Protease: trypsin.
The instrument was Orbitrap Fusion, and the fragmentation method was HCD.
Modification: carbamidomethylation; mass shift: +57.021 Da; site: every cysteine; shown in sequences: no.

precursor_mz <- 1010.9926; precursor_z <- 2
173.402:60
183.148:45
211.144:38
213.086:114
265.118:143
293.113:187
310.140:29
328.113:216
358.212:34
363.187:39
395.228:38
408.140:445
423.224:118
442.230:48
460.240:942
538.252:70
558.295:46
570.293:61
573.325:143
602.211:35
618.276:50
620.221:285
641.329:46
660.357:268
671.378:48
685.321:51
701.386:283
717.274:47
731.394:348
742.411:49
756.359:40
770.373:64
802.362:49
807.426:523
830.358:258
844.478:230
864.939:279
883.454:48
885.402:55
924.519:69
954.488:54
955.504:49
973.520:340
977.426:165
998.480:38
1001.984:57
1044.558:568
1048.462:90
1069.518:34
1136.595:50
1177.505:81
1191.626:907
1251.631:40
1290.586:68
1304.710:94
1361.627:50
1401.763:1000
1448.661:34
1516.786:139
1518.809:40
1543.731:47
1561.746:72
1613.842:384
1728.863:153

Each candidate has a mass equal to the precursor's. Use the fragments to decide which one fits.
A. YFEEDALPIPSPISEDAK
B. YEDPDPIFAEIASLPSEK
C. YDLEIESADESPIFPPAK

B (YEDPDPIFAEIASLPSEK). b and y ions matched in the spectrum: 0 for A, 29 for B and 0 for C.

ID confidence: very high, 99%
Explained peaks: internal PI-28 at 183.15; internal PI at 211.14; internal DP at 213.09; a2 at 265.12; b2 at 293.11; internal PDP at 310.14; internal DPD at 328.11; internal PIF at 358.21; y3 at 363.19; b3 at 408.14; internal PDPI at 423.22; y4-18 at 442.23; y4 at 460.24; internal PIFAE at 558.30; internal PDPIF at 570.29; y5 at 573.33; b5-18 at 602.21; b5 at 620.22; internal PDPIFA at 641.33; y6 at 660.36; internal PIFAEI at 671.38; y13^2+ at 701.39; b6 at 717.27; y7 at 731.39; a7 at 802.36; y15^2+ at 807.43; b7 at 830.36; y8 at 844.48; y16^2+ at 864.94; y9-18 at 955.50; y9 at 973.52; b8 at 977.43; precursor-18^2+ at 1001.98; y10 at 1044.56; b9 at 1048.46; b10 at 1177.51; y11 at 1191.63; b11 at 1290.59; y12 at 1304.71; b12 at 1361.63; y13 at 1401.76; b13 at 1448.66; y14 at 1516.79; b14-18 at 1543.73; b14 at 1561.75; y15 at 1613.84; y16 at 1728.86